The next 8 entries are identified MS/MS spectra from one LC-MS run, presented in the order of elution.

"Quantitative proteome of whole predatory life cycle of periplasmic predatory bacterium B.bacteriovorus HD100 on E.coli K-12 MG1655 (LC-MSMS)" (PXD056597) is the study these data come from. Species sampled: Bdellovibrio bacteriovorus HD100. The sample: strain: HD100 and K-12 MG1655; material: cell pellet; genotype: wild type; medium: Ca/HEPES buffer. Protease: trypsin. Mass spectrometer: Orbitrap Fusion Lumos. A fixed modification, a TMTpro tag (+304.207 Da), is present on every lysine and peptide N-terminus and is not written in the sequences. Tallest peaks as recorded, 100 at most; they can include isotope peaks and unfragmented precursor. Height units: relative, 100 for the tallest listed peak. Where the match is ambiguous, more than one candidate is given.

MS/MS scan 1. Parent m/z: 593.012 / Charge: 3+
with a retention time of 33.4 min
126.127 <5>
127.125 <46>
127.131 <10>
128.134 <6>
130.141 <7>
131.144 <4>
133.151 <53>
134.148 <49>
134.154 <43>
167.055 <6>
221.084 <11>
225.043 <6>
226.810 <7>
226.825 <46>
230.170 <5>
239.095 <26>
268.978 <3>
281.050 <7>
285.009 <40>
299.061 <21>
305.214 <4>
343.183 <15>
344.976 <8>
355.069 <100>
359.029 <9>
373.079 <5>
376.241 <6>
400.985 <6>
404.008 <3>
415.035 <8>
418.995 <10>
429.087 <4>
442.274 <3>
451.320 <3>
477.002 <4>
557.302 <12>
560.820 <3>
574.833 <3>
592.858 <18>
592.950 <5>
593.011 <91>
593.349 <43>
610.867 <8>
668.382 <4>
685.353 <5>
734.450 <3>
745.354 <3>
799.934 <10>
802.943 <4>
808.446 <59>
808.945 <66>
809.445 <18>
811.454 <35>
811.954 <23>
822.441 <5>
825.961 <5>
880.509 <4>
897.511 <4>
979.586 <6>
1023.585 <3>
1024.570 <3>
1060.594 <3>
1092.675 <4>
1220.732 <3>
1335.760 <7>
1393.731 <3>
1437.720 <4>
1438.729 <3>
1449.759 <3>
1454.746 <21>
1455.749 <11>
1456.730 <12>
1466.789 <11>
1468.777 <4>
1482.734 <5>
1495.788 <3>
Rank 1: HDQIVESGKR (probable)
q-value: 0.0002; Order taken from the database: S7-R10
Peak assignments: y4^2 (376.241), y5 (880.509), y6 (979.586), y7 (1092.675), y8 (1220.732), y8^2 (610.867), y9 (1335.760), y9^2 (668.382), b1 (442.274), b2 (557.302), b3 (685.353), b3^2 (343.183), b5 (897.511), y4-NH3 (734.450), prec^3 (593.011), cleaved tag (305.214), reporter (126.127), reporter (127.125), reporter (127.131), reporter (128.134), reporter (130.141), reporter (131.144), reporter (133.151), reporter (134.148), reporter (134.154), prec^3 M+1 (593.349)

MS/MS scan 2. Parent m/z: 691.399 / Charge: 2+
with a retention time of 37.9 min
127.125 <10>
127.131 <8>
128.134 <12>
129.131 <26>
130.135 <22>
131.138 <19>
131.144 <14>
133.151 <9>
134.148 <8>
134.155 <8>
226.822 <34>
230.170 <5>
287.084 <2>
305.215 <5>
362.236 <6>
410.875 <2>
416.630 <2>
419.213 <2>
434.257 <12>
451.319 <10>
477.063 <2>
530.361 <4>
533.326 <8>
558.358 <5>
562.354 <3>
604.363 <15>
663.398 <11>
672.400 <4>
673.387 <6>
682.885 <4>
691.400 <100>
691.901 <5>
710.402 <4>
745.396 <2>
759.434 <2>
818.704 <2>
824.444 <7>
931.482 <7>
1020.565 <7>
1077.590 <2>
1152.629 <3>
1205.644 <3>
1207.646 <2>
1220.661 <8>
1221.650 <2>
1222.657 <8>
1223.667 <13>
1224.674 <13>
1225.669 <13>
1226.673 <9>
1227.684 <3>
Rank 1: GPVNSGDK (confident)
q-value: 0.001; Order taken from the database: P2-V3, G6-D7
Peak assignments: y1 (451.319), y4 (710.402), y5 (824.444), y7 (1020.565), b1 (362.236), b3 (558.358), b4 (672.400), b5 (759.434), b7 (931.482), a3 (530.361), prec-NH3^2 (682.885), prec^2 (691.400), cleaved tag (305.215), reporter (127.125), reporter (127.131), reporter (128.134), reporter (129.131), reporter (130.135), reporter (131.138), reporter (131.144), reporter (133.151), reporter (134.148), reporter (134.155), prec^2 M+1 (691.901)

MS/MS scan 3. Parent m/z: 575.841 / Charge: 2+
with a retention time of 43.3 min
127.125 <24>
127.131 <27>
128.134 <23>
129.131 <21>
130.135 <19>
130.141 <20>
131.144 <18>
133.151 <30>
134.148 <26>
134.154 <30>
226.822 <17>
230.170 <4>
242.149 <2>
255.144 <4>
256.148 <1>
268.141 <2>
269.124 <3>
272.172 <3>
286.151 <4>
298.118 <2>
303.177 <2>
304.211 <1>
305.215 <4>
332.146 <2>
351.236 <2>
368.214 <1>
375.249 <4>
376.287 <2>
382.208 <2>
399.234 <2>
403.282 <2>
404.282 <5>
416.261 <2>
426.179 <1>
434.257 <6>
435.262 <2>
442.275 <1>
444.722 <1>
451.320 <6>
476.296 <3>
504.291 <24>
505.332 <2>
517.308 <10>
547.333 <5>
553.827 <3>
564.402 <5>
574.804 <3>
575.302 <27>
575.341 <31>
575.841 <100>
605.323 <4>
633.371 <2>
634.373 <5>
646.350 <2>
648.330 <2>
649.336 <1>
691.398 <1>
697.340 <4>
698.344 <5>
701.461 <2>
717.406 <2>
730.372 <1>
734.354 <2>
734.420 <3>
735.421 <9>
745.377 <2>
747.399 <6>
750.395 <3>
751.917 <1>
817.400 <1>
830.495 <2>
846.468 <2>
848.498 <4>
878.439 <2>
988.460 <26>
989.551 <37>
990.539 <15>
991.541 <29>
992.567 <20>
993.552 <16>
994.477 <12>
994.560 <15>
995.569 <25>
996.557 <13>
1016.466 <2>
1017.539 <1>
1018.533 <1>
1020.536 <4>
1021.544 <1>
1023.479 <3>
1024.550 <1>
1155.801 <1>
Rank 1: VTETLQR (probable)
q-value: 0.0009; Order taken from the database: Q6-R7
Peak assignments: y2 (303.177), y3 (416.261), y4 (517.308), y5 (646.350), y6 (747.399), b1 (404.282), b2 (505.332), b3 (634.373), b4 (735.421), b5 (848.498), y2-NH3 (286.151), y3-NH3 (399.234), y6-NH3 (730.372), b4-H2O (717.406), b5-H2O (830.495), a1 (376.287), prec^2 (575.841), cleaved tag (305.215), reporter (127.125), reporter (127.131), reporter (128.134), reporter (129.131), reporter (130.135), reporter (130.141), reporter (131.144), reporter (133.151), reporter (134.148), reporter (134.154)

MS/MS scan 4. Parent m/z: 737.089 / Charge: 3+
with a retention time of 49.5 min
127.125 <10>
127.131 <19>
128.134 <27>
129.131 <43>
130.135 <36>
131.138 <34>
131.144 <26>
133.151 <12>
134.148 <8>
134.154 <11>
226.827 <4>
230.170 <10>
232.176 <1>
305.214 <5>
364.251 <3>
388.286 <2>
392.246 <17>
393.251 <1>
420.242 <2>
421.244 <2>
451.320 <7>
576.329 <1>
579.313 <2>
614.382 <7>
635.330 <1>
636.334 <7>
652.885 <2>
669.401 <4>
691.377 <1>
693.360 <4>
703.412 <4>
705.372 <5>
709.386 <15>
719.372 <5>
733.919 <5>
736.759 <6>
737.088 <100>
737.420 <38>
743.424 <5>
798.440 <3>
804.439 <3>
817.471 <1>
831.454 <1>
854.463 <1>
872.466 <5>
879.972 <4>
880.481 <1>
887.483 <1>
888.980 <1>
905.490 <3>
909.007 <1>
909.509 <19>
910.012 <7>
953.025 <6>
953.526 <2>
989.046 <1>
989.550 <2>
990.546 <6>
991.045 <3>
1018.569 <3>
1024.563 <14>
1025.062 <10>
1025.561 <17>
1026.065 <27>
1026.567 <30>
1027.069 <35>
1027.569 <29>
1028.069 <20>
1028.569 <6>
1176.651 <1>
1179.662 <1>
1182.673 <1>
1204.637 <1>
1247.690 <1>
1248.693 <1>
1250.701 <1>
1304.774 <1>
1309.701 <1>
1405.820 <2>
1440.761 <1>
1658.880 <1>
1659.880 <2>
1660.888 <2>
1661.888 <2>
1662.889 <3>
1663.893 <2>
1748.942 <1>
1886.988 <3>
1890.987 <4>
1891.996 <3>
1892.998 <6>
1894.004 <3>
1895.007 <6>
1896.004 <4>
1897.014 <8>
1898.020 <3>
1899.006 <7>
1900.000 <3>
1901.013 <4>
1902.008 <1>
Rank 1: SPSEVTKEEYK (confident)
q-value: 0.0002; Order taken from the database: P2-S3
Peak assignments: y1 (451.320), y2 (614.382), y3 (743.424), y4 (872.466), y5 (1304.774), y5^2 (652.885), y6 (1405.820), y6^2 (703.412), y8^2 (817.471), y10^2 (909.509), b1 (392.246), b3 (576.329), b4 (705.372), b5 (804.439), b6 (905.490), b7^2 (669.401), b8^2 (733.919), b9^2 (798.440), b10^2 (879.972), y4-H2O (854.463), b6-H2O (887.483), a1 (364.251), prec^3 (737.088), cleaved tag (305.214), reporter (127.125), reporter (127.131), reporter (128.134), reporter (129.131), reporter (130.135), reporter (131.138), reporter (131.144), reporter (133.151), reporter (134.148), reporter (134.154), b1 M+1 (393.251), prec^3 M+1 (737.420), b10^2 M+1 (880.481), y10^2 M+1 (910.012)

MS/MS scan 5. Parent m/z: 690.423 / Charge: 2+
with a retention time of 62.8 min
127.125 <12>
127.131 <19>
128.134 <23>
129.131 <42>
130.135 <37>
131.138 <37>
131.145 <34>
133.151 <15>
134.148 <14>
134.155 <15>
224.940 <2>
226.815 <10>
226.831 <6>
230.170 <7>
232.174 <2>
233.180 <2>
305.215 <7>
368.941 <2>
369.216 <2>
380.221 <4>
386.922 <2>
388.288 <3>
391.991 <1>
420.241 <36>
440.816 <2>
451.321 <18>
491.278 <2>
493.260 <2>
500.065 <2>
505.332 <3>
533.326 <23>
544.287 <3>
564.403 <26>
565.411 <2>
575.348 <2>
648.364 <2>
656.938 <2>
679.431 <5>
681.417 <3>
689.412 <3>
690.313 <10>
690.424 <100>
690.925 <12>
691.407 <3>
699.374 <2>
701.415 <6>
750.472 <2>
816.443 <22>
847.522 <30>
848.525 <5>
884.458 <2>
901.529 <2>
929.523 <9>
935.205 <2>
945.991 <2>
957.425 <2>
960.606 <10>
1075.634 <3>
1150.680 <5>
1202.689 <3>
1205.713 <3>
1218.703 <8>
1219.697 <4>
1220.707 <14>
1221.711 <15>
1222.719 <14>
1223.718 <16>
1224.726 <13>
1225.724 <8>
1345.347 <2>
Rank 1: DLPADLK (confident)
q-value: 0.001; Order taken from the database: none
Peak assignments: y1 (451.321), y2 (564.403), y3 (679.431), y4 (750.472), y5 (847.522), y6 (960.606), b1 (420.241), b2 (533.326), b4 (701.415), b5 (816.443), b6 (929.523), a2 (505.332), a6 (901.529), prec-H2O^2 (681.417), prec^2 (690.424), cleaved tag (305.215), reporter (127.125), reporter (127.131), reporter (128.134), reporter (129.131), reporter (130.135), reporter (131.138), reporter (131.145), reporter (133.151), reporter (134.148), reporter (134.155), y2 M+1 (565.411), prec^2 M+1 (690.925), y5 M+1 (848.525)

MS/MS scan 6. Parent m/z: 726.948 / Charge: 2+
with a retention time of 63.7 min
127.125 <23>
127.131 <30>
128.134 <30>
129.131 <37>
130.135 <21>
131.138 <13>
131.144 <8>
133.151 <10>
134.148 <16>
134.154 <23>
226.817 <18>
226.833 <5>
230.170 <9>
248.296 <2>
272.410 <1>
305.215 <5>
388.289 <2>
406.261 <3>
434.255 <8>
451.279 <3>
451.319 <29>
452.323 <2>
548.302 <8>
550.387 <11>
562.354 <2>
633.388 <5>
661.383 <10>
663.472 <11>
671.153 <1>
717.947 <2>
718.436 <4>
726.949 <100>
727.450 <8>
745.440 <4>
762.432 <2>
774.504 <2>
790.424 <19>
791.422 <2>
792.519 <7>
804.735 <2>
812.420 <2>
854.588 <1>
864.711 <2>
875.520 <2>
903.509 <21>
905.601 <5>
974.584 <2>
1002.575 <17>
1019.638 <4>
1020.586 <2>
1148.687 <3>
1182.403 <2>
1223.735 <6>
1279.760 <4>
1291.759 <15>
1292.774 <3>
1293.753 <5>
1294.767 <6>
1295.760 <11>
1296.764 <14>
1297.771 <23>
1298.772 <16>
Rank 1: ENLELVK (confident)
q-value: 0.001; Order taken from the database: none
Peak assignments: y1 (451.319), y2 (550.387), y3 (663.472), y4 (792.519), y5 (905.601), y6 (1019.638), b1 (434.255), b2 (548.302), b3 (661.383), b4 (790.424), b5 (903.509), b6 (1002.575), y4-H2O (774.504), a1 (406.261), a3 (633.388), a4 (762.432), a6 (974.584), prec-H2O^2 (717.947), prec-NH3^2 (718.436), prec^2 (726.949), cleaved tag (305.215), reporter (127.125), reporter (127.131), reporter (128.134), reporter (129.131), reporter (130.135), reporter (131.138), reporter (131.144), reporter (133.151), reporter (134.148), reporter (134.154), y1 M+1 (452.323), prec^2 M+1 (727.450), b4 M+1 (791.422)

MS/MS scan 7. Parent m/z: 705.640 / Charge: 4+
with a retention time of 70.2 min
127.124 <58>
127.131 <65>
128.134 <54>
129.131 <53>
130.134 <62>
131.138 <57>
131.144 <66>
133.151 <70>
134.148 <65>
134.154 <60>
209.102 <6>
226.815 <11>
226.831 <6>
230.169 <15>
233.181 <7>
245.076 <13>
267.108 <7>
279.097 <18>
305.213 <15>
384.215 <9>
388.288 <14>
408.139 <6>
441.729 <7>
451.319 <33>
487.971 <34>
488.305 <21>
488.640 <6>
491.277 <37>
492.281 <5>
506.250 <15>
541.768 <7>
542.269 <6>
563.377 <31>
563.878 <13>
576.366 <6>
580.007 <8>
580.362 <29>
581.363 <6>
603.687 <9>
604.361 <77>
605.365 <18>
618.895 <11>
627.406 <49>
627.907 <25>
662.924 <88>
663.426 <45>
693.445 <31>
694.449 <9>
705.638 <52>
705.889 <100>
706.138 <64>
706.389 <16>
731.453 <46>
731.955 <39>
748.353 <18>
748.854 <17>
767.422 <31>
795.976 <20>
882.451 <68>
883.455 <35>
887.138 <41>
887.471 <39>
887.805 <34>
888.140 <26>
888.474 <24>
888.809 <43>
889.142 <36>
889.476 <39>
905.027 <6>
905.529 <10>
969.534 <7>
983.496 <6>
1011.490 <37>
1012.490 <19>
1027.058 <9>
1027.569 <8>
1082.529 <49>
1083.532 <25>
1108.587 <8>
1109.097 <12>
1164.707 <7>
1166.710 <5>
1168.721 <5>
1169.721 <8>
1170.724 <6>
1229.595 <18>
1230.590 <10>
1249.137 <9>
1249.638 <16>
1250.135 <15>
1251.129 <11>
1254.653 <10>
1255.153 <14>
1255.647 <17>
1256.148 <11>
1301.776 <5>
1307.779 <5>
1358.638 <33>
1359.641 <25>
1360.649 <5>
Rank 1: GEIYDEAFEHAQKLEK (confident)
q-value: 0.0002; Order taken from the database: G1-E2
Peak assignments: y1 (451.319), y2 (580.362), y3 (693.445), y4^2 (563.377), y5^2 (627.406), y6^2 (662.924), y7^2 (731.453), y7^3 (487.971), y8^2 (795.976), y9^3 (580.007), y10^2 (905.027), y10^3 (603.687), y12^2 (1027.058), y13^2 (1108.587), b2 (491.277), b3 (604.361), b4 (767.422), b5 (882.451), b6 (1011.490), b7 (1082.529), b8 (1229.595), b9 (1358.638), b10^2 (748.353), y5-NH3^2 (618.895), a3 (576.366), a6 (983.496), prec^4 (705.638), int(HA) (209.102), int(DE) (245.076), int(EH) (267.108), int(YD) (279.097), int(YDE) (408.139), cleaved tag (305.213), reporter (127.124), reporter (127.131), reporter (128.134), reporter (129.131), reporter (130.134), reporter (131.138), reporter (131.144), reporter (133.151), reporter (134.148), reporter (134.154), y7^3 M+1 (488.305), y7^3 M+2 (488.640), b2 M+1 (492.281), y4^2 M+1 (563.878), y2 M+1 (581.363), b3 M+1 (605.365), y5^2 M+1 (627.907), y6^2 M+1 (663.426), y3 M+1 (694.449), prec^4 M+1 (705.889), prec^4 M+2 (706.138), prec^4 M+3 (706.389), y7^2 M+1 (731.955), b10^2 M+1 (748.854), b5 M+1 (883.455), y10^2 M+1 (905.529), b6 M+1 (1012.490), b7 M+1 (1083.532), y13^2 M+1 (1109.097), b8 M+1 (1230.590), b9 M+1 (1359.641), b9 M+2 (1360.649)

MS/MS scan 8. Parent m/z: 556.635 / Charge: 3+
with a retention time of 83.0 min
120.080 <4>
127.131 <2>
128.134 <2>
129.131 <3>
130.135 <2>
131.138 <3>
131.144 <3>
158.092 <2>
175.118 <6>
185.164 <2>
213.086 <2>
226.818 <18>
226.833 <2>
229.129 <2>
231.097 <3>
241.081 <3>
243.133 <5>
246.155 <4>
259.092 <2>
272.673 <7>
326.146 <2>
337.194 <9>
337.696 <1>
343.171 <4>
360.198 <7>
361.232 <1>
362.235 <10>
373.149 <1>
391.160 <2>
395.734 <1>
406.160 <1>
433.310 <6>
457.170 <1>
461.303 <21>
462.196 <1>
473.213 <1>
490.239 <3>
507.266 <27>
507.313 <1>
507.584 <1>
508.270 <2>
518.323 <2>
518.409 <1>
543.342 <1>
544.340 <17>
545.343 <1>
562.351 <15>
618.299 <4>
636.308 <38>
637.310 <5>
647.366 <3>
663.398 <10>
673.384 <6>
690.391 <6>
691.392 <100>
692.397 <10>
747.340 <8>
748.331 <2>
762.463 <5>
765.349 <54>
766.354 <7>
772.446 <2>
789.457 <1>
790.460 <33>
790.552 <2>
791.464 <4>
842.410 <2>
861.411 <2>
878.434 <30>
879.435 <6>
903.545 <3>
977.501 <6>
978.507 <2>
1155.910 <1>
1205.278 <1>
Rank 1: GVTEVLEEFNAR (confident)
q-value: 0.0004; Order taken from the database: none
Peak assignments: y1 (175.118), y2 (246.155), y3 (360.198), y4 (507.266), y5 (636.308), y6 (765.349), y7 (878.434), y8 (977.501), b1 (362.235), b2 (461.303), b3 (562.351), b4 (691.392), b5 (790.460), b6 (903.545), y1-NH3 (158.092), y2-NH3 (229.129), y3-NH3 (343.171), y4-NH3 (490.239), y5-H2O (618.299), y6-H2O (747.340), y6-NH3 (748.331), y7-NH3 (861.411), b3-H2O (544.340), b4-H2O (673.384), b5-H2O (772.446), a2 (433.310), a4 (663.398), a5 (762.463), int(TE-H2O) (213.086), int(TE) (231.097), int(EE-H2O) (241.081), int(LE) (243.133), int(EE) (259.092), int(EFN-H2O) (373.149), int(EFN) (391.160), int(EEF) (406.160), int(EFNA) (462.196), immonium F (120.080), reporter (127.131), reporter (128.134), reporter (129.131), reporter (130.135), reporter (131.138), reporter (131.144), y4 M+1 (508.270), b3-H2O M+1 (545.343), y5 M+1 (637.310), b4 M+1 (692.397), y6 M+1 (766.354), b5 M+1 (791.464), y7 M+1 (879.435), y8 M+1 (978.507)